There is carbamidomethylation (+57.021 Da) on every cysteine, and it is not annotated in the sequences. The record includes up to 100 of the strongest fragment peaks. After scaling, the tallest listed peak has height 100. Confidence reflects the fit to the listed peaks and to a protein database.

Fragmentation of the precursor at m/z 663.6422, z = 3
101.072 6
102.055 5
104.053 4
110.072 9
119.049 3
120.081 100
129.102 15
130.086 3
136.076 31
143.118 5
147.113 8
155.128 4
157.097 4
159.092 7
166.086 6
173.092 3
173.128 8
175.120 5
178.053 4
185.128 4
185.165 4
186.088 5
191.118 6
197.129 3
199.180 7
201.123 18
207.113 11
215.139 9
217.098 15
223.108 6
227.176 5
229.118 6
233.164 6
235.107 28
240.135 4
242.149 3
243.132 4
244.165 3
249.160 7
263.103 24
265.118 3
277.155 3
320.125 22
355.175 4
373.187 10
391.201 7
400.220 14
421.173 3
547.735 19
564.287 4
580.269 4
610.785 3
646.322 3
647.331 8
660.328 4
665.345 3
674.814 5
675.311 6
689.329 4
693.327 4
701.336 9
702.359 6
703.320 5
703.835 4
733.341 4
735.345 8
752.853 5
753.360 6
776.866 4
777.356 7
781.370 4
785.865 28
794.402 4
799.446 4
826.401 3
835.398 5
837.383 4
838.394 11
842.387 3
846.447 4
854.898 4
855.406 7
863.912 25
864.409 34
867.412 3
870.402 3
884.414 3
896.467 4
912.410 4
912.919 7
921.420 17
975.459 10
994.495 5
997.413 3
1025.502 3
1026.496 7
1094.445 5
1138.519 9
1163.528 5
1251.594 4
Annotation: 166.086: y1+ +F | 223.108: y2+ +G | 701.336: y7+ | 838.394: y8+ +H | 975.459: y9+ +H | 1138.519: y10+ +Y | 1251.594: y11+ +L | 735.345: y13++ +SM | 785.865: y14++ +T | 835.398: y15++ +V | 863.912: y16++ +G | 921.420: y17++ +D | 263.103: b2+ +FD | 320.125: b3+ +G | 912.410: b17++ | 776.866: y14-H2O++ | 777.356: y14-NH3++ | 826.401: y15-H2O++ | 854.898: y16-H2O++ | 855.406: y16-NH3++ | 912.919: y17-NH3++ | 235.107: a2+ | 129.102: GV-CO internal | 157.097: GV internal | 173.128: VT-CO internal | 186.088: GQ internal | 201.123: VT internal | 249.160: LY-CO internal | 277.155: LY internal | 101.072: imm Q | 104.053: imm M | 110.072: imm H | 120.081: imm F | 136.076: imm Y | 864.409: y16++ 13C
Candidate peptides:
* FDGVTSMLYHHHGVGQGF	confident
Chemical formula: C90H125N25O25S | Calculated monoisotopic mass: 1987.8999 Da | Precursor error: +2.4 ppm | Matched intensity: 59% | Bonds covered: 12 of 17 | Protein: 1,4-alpha-glucan-branching enzyme (GBE1, Q04446) | Organism: Homo sapiens | Precursor neutral mass: 1987.905 Da

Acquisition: The sample is from Homo sapiens. Sample conditions: material: FFPE prostate tissue; extract: whole cell protein extract; method: super-SILAC spike-in, SAX fractionation, Q Exactive. Spectra were acquired by HCD fragmentation.